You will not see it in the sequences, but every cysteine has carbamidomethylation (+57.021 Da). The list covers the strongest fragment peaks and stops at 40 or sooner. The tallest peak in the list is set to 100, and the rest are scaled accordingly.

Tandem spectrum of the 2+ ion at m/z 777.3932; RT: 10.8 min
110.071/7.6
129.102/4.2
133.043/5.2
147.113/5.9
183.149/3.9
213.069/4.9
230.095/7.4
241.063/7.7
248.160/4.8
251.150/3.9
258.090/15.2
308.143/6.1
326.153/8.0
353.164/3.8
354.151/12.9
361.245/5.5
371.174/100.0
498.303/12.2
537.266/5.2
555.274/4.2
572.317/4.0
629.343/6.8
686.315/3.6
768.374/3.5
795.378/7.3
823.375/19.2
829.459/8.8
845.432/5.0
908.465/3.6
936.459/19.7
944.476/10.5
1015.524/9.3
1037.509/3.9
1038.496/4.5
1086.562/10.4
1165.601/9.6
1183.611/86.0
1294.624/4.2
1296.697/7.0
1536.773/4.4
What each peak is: 147.113 y1 +K, 248.160 y2 +T, 361.245 y3 +L, 498.303 y4 +H, 629.343 y5 +M, 829.459 y7 +SL, 1015.524 y9 +AD, 1086.562 y10 +A, 1183.611 y11 +P, 1296.697 y12 +L, 258.090 b2 +CP, 371.174 b3 +L, 129.102 y1-H2O, 1165.601 y11-H2O, 353.164 b3-H2O, 133.043 a1, 230.095 a2, 251.150 internal HL, 555.274 internal PAADSL, 110.071 H immonium
What it could be: {"CPLPAADSLMHLTK": "99%"}
PTMs: only the fixed ones | Molecular formula: C67H112N18O20S2 | Theoretical neutral mass: 1552.7742 Da | Precursor error: -1.5 ppm | Bonds covered: 10 of 13 | Order not fixed by the main ion series: C1-P2, A6-D7, S8-L9

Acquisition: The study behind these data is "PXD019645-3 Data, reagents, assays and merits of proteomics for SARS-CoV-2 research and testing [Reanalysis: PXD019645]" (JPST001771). Sample details: material: cells. The digest was prepared with trypsin. MS instrument: Orbitrap Fusion Lumos.